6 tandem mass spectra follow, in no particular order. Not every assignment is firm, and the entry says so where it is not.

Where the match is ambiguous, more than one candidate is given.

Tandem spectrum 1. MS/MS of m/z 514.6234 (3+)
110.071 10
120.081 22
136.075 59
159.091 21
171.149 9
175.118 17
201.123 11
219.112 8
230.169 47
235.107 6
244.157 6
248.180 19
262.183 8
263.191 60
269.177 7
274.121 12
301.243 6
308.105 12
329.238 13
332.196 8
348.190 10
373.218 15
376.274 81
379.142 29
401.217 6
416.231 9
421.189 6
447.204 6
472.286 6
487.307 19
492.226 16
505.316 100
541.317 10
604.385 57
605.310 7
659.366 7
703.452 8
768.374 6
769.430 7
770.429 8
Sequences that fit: {"LC(+57.02)FALYAVVEK(+229.16)": "firm, 99%"}
Fragment matches: 505.32 = y2, 376.27 = y1, 136.08 = imm(Y), 604.39 = y3, 230.17 = cleaved tag, 379.14 = internal C(+57.02)FA, 120.08 = imm(F), 487.31 = y2-H2O, 492.23 = b4, 274.12 = b2, 308.11 = internal C(+57.02)F, 348.19 = internal ALY, 703.45 = y4, 219.11 = internal FA, 332.20 = internal FAL, 605.31 = b5, 421.19 = b3, 244.16 = y2-H2O^2, 768.37 = b6, 235.11 = internal YA

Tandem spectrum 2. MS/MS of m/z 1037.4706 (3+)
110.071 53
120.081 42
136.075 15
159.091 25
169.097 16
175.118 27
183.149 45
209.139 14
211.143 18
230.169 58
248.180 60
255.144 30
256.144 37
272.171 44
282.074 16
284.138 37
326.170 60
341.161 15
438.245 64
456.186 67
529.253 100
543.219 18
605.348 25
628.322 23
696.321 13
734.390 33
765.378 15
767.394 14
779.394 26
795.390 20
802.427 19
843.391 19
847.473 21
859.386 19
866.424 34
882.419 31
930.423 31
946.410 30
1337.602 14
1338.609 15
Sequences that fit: {"(+229.16)-M(+15.99)M(+31.99)YGVSPWGDAPIDFENSAHVPC(+57.02)PR": "speculative, 35%"}
Fragment matches: 529.25 = y4, 456.19 = internal PWGD, 326.17 = internal PID, 230.17 = cleaved tag, 110.07 = imm(H), 272.17 = y2, 120.08 = imm(F), 882.42 = b6-CH4SO, 255.14 = y2-NH3, 946.41 = b6, 175.12 = y1, 159.09 = imm(W), 628.32 = y5, 795.39 = b5-CH4SO, 859.39 = b5, 341.16 = internal PWG, 136.08 = imm(Y), 765.38 = y6, 1338.61 = b10-CH4SO 13C, 1337.60 = b10-CH4SO, 696.32 = b4-CH4SO

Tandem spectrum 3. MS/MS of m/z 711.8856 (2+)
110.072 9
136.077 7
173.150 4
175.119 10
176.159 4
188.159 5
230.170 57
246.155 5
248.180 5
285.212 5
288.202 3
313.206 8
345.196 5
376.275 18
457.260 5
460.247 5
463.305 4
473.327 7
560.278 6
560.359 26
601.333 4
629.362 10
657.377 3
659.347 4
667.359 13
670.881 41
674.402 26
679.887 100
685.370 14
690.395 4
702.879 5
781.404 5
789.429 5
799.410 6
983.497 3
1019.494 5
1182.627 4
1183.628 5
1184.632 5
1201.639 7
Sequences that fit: {"(+229.16)-M(+31.99)QLDNPSK(+229.16)": "good, 90%"}
Fragment matches: 230.17 = cleaved tag, 560.36 = y3, 674.40 = y4, 376.28 = y1, 702.88 = p-H2O^2, 789.43 = y5, 463.31 = y2, 657.38 = y4-NH3

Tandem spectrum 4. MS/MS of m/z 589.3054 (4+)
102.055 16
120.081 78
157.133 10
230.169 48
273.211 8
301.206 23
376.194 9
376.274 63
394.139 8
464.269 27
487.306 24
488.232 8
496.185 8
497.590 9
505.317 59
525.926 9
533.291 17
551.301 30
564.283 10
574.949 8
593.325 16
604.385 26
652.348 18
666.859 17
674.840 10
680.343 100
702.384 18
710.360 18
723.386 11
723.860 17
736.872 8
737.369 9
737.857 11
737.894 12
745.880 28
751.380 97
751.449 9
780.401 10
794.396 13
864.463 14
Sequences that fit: unknown

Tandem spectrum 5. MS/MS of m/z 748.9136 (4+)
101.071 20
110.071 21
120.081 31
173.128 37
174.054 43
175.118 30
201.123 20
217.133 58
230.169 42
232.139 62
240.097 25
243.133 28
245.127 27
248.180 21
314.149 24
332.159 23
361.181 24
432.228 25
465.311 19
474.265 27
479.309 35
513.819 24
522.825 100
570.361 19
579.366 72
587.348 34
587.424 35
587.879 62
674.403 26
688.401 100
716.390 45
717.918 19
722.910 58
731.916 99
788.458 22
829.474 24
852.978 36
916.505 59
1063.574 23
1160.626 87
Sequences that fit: {"(+229.16)-K(+229.16)PSSVSLW(+31.99)SLEQPFSIELIEGR": "good, 90%"}
Fragment matches: 688.40 = b8^2, 522.83 = b6^2, 731.92 = b9^2, 1160.63 = y10, 579.37 = b7^2, 232.14 = y2, 916.51 = y8, 722.91 = b9-H2O^2, 217.13 = internal PF-CO, 716.39 = y6, 230.17 = cleaved tag, 173.13 = internal SL-CO, 852.98 = b11^2, 479.31 = b5^2, 587.42 = b1, 587.35 = y5, 120.08 = imm(F), 175.12 = y1, 243.13 = internal LE, 245.13 = internal PF, 474.27 = y4, 513.82 = b6-H2O^2, 361.18 = y3, 829.47 = y7, 332.16 = internal LW(+31.99), 1063.57 = y9, 788.46 = b10^2, 101.07 = imm(Q), 201.12 = internal SL, 570.36 = b7-H2O^2

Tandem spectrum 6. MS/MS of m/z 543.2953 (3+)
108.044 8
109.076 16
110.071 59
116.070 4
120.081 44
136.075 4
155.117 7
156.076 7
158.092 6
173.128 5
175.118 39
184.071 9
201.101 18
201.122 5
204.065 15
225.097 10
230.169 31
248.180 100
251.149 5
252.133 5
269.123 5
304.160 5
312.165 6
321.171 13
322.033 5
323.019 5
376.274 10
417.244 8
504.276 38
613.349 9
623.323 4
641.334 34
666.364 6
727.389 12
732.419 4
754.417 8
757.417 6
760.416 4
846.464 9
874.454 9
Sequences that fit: {"(+229.16)-NSIS(-18.01)NFLHSLER": "tentative, 45%", "(+229.16)-NS(-18.01)ISNFLHSLER": "tentative, 45%"}
These differ only in where the modification sits.
Fragment matches for the first candidate: 110.07 = imm(H), 120.08 = imm(F), 175.12 = y1, 504.28 = y4, 641.33 = y5, 230.17 = cleaved tag, 321.17 = y5^2, 727.39 = b5, 225.10 = internal HS, 613.35 = b4, 184.07 = internal S(-18.01)N, 874.45 = b6, 846.46 = a6, 754.42 = y6, 417.24 = y3, 156.08 = internal S(-18.01)N-CO, 312.17 = y5-H2O^2, 158.09 = y1-NH3, 173.13 = internal SI-CO, 201.12 = internal SI, 251.15 = internal LH, 304.16 = y2, 623.32 = y5-H2O

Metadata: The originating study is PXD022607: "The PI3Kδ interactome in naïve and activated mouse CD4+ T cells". Organism(s): Mus musculus. Affinity purification of biotin-tagged PI3K p110δ from primary mouse CD4+ T cells, compared with control purifications from BirA-only mice, identifies the p110δ interactome. Purifications from unstimulated and TCR-stimulated cells were compared, and the interactome of naïve CD4+ T cells was compared with that of IL-2-expanded T cell blasts. Three independent experiments were TMT10plex-labelled and pooled. Experimental condition: material: CD4+ T cell blasts; extract: streptavidin affinity purification; mixed: p110δ-AviTag vs control pull-down, unstimulated vs TCR-stimulated. Digestion was done with trypsin. Recorded with HCD fragmentation (instrument: Q Exactive Plus).